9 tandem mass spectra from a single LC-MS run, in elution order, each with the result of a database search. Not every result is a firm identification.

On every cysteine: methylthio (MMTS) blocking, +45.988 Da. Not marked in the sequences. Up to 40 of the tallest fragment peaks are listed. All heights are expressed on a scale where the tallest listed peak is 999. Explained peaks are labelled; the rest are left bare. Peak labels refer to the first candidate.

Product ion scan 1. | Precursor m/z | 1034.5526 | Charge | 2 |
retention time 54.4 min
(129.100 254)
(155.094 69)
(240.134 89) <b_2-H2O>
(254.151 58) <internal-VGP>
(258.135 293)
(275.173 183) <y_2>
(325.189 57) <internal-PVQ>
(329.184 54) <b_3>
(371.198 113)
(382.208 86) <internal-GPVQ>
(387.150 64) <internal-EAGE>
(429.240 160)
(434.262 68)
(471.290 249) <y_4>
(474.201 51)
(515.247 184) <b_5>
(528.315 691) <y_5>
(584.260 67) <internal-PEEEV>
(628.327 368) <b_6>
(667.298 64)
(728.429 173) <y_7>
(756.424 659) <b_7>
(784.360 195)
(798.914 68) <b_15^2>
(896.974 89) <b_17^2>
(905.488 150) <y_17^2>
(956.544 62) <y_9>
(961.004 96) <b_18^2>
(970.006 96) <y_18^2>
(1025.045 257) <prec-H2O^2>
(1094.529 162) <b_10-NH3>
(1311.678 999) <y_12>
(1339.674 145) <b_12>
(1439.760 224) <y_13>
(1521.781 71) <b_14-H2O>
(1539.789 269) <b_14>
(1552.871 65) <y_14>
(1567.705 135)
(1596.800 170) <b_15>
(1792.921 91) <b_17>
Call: KEAGELKPEEEVTVGPVQK picked at isotope +1 (confidence 99%)

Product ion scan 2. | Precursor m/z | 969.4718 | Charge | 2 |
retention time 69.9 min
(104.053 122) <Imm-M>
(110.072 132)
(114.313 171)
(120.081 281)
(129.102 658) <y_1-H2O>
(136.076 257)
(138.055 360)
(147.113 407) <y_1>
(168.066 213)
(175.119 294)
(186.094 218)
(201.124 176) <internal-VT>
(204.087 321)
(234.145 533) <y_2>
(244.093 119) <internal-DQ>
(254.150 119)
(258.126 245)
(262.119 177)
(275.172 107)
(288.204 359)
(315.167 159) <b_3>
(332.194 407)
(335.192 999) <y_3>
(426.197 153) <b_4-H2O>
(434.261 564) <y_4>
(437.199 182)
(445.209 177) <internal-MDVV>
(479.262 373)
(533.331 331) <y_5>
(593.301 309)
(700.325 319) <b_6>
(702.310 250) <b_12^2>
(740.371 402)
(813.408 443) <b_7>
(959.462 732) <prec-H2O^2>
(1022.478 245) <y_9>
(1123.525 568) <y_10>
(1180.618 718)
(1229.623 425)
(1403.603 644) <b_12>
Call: KGEEQQLTDQMDVVTSK picked at isotope +2 (confidence 99%)

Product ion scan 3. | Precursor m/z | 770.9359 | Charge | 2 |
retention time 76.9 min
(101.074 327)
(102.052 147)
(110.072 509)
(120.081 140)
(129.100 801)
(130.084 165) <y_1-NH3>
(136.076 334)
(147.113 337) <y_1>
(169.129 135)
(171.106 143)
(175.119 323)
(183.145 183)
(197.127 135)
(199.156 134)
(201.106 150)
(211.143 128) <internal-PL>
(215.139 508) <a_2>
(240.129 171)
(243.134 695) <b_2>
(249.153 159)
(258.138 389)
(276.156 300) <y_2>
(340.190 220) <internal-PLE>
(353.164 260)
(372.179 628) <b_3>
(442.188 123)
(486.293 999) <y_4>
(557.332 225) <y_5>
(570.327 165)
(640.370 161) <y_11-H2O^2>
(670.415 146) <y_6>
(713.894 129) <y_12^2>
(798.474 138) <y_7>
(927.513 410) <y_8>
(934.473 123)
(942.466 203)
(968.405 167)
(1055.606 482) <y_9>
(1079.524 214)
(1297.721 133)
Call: LEELKEQLAPLEK picked at isotope +1 (confidence 99%)

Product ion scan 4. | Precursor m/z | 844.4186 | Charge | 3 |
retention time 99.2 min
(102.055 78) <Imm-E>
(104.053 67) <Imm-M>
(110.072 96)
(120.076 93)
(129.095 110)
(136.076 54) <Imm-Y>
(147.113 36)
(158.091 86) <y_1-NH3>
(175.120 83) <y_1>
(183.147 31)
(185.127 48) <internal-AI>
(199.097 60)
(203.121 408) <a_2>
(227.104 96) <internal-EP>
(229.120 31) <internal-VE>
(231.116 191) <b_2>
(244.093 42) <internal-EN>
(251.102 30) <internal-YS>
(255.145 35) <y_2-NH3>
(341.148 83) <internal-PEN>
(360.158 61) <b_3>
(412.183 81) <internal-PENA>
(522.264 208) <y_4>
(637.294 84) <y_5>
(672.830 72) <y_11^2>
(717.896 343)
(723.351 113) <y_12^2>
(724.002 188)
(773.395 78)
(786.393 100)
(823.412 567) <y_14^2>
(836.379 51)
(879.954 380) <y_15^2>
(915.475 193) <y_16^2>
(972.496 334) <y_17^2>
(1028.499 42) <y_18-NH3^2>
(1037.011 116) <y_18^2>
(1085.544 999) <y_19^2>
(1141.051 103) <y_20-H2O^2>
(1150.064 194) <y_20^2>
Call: MVEPENAITVTPLRPEDDYSPR picked at isotope +2 (confidence 99%)

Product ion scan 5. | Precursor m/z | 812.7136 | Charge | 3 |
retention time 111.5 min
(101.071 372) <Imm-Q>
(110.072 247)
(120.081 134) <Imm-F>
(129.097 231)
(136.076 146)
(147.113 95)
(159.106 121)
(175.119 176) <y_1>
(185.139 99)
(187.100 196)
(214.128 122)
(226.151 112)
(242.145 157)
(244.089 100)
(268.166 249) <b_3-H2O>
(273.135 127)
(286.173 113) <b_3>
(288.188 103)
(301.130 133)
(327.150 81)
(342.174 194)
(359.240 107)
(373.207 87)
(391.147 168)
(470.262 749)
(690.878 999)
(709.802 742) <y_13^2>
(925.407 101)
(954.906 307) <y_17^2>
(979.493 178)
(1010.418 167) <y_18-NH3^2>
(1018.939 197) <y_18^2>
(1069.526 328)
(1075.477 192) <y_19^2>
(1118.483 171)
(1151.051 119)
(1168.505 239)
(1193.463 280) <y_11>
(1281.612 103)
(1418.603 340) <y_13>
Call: VSVIQFLDDPKGDDEEESGAER picked at isotope +1 (confidence 90%)

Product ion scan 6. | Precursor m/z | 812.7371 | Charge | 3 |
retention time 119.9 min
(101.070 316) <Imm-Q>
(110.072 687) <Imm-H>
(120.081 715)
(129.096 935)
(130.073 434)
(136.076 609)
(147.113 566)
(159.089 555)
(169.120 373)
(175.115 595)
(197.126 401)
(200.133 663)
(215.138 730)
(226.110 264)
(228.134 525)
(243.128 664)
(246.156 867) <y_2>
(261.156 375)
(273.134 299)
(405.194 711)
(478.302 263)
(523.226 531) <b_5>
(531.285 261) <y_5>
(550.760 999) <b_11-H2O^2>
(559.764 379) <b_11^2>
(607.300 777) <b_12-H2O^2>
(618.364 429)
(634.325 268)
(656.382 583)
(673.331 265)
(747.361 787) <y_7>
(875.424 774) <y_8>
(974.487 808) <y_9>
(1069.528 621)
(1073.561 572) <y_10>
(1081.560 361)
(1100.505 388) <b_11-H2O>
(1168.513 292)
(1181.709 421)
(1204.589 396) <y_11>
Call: N(deam)GNHVPNSPVTIMVVQSEIGDAR picked at isotope +1 (confidence 70%); alternatively NGN(deam)HVPNSPVTIMVVQSEIGDAR picked at isotope +1 (confidence 20%)

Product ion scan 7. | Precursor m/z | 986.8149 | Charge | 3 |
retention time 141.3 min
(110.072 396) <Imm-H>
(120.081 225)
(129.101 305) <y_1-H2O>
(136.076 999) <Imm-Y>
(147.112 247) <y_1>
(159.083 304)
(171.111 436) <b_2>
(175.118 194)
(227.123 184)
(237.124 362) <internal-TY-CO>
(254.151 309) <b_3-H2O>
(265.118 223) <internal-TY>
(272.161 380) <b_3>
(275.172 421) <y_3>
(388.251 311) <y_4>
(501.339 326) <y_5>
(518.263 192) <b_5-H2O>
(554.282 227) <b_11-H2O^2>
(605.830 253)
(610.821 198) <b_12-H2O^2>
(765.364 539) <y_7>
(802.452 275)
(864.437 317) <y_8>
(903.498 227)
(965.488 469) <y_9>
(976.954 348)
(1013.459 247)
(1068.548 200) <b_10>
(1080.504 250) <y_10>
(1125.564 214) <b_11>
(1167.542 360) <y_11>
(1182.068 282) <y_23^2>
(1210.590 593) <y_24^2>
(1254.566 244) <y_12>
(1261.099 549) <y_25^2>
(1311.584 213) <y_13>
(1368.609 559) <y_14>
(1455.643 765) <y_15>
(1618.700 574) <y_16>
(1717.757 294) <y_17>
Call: IGTYTGPLQHGIVYSGGSSDTVCDLLGAK picked at isotope +3 (confidence 99%)

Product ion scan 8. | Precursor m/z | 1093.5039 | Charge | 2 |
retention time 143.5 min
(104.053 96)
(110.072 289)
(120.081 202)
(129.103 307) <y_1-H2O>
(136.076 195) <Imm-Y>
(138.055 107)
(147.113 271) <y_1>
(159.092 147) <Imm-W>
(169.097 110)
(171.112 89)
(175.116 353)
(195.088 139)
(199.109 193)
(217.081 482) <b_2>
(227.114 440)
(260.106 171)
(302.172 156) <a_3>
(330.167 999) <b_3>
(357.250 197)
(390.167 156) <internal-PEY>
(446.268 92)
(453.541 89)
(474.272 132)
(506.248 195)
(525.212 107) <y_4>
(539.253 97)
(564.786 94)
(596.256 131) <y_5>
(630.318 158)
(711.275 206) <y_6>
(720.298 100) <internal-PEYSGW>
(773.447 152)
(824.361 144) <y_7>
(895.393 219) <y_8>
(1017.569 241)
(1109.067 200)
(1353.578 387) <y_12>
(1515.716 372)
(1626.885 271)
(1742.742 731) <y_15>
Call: TDLLPEYSGWQALDATCQK picked at isotope +1 (confidence 99%)

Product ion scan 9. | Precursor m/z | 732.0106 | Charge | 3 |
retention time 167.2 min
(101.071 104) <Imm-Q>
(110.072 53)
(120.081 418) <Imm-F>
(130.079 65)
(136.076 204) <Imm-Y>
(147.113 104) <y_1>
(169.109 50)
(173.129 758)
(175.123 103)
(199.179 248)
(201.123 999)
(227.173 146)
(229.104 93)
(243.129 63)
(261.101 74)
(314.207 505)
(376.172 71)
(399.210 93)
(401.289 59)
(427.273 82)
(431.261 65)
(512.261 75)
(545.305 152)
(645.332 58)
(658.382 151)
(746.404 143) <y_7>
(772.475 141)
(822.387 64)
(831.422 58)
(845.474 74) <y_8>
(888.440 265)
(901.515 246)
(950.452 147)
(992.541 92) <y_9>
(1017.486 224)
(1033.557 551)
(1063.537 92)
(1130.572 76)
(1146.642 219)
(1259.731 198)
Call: LGVEN(deam)CYFPMFVSQAALEK picked at isotope +1 (confidence 30%); alternatively LGVENCYFPMFVSQAALEK picked at isotope +2 (confidence 25%)
The extra dalton could be deamidation or an isotope peak.

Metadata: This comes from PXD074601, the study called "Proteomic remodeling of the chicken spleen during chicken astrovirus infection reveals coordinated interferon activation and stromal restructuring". The sample was taken from Gallus gallus. Recorded for this sample: strain: specific-pathogen-free White Leghorn; material: spleen; time: 4 days post-infection. Proteolysis was carried out with trypsin. Acquisition instrument: Q Exactive.